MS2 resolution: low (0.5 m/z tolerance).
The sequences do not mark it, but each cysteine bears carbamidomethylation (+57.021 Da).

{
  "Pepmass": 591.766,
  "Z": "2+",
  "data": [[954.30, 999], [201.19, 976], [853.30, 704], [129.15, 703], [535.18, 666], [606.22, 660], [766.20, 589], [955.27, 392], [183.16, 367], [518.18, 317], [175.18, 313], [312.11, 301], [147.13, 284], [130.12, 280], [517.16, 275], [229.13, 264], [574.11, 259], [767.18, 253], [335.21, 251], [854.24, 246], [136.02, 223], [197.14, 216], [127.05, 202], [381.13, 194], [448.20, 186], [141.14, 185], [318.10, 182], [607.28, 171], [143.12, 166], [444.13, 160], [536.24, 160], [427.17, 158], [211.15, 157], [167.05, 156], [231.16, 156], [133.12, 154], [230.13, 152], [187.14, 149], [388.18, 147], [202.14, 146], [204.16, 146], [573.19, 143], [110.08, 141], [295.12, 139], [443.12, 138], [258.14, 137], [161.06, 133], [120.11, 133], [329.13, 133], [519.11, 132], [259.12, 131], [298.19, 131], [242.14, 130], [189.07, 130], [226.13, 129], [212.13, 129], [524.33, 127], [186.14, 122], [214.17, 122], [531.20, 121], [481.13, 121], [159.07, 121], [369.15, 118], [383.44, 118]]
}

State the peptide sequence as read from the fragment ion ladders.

The precursor sits at m/z 591.766 with charge 2+, so the neutral mass is 1181.517 Da.

y series, read from the C-terminus, beginning at water plus a proton (19.018):
y1 175.18: +156.16 = R
y2 335.21: +160.03 = C(+57.02)
y3 448.20: +112.99 = L/I
y4 535.18: +86.98 = S
y5 606.22: +71.04 = A
y6 766.20: +159.98 = C(+57.02)
y7 853.30: +87.10 = S
y8 954.30: +101.00 = T
Remainder from the last y ion to MH+: 228.22 = a gap (could be D + L/I, or E + V, or M + P, or N + N, in either order)

Reading, N- to C-terminus: {228.22}TSCASLCR (unresolved stretches are given as masses). Any L could be I.

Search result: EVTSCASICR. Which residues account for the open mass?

EV weighs 228.111, for the gap of 228.22.
The peptide's calculated mass is 1181.517 Da.

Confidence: almost certain
Assigned peaks: 175.18 -> y1 | 201.19 -> a2 | 229.13 -> b2 | 312.11 -> b3-H2O | 318.10 -> y2-NH3 | 335.21 -> y2 | 427.17 -> y7²⁺ | 448.20 -> y3 | 517.16 -> y4-H2O | 518.18 -> y4-NH3 or y9-H2O²⁺ | 535.18 -> y4 | 536.24 -> y4 M+1 | 606.22 -> y5 | 607.28 -> y5 M+1 | 766.20 -> y6 | 767.18 -> y6 M+1 | 853.30 -> y7 | 854.24 -> y7 M+1 | 954.30 -> y8 | 955.27 -> y8 M+1